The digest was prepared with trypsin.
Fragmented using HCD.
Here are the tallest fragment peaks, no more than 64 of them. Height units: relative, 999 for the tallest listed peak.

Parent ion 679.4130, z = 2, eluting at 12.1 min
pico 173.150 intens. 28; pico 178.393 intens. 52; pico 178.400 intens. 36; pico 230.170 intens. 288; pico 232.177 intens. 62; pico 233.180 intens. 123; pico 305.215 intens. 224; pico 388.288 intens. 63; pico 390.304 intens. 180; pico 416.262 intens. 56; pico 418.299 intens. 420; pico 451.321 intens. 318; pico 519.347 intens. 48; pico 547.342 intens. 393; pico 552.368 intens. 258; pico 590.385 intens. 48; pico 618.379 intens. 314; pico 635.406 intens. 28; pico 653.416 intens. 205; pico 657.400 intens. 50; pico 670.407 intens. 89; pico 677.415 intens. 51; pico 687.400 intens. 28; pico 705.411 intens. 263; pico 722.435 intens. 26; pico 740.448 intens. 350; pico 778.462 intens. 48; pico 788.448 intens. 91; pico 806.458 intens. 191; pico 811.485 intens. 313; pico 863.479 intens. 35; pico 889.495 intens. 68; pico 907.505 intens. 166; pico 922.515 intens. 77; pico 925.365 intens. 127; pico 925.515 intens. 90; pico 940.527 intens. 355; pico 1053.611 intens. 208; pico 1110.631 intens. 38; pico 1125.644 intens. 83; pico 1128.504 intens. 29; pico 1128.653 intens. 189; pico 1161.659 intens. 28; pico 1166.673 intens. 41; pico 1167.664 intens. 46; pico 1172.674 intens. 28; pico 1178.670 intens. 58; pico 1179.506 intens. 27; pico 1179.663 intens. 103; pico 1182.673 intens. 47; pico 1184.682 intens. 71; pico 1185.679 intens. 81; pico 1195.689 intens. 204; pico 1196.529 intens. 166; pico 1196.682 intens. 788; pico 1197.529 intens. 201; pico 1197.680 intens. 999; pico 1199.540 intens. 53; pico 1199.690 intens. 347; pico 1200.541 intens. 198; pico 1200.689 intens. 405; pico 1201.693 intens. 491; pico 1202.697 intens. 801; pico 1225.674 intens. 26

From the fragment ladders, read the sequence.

A neutral mass of 1356.811 Da follows from the precursor at m/z 679.4130 with charge 2+.

The y ladder begins at 19.018 (water plus a proton) and is read from the C-terminus:
y1 451.321: +432.303 = K(+304.21)
y2 552.368: +101.047 = T
y3 653.416: +101.048 = T
y4 740.448: +87.032 = S
y5 811.485: +71.037 = A
y6 940.527: +129.042 = E
The last y ion falls 417.29 short of MH+, which corresponds to L/I with the terminal +304.21

b-ion series, N-terminus onward, starting at 1.007 (a proton):
b1 418.299: +417.292 = L/I with the terminal +304.21
b2 547.342: +129.043 = E
b3 618.379: +71.037 = A
b4 705.411: +87.032 = S
b5 806.458: +101.047 = T
b6 907.505: +101.047 = T
Last b ion to whole peptide (MH+, less water): 432.30 = K(+304.21)

The match is (tmtpro)-LEASTTK(tmtpro) (calculated mass 1356.811 Da). Telling L from I takes more than these masses.

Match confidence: 99%
Assigned peaks: 305.22 tag ion, 390.30 a1, 418.30 b1, 451.32 y1, 519.35 a2, 547.34 b2, 552.37 y2, 590.39 a3, 618.38 b3, 635.41 y3-18, 653.42 y3, 670.41 prec-18^2, 677.42 a4, 687.40 b4-18, 705.41 b4, 722.44 y4-18, 740.45 y4, 778.46 a5, 788.45 b5-18, 806.46 b5, 811.49 y5, 889.50 b6-18, 907.51 b6, 922.52 y6-18, 940.53 y6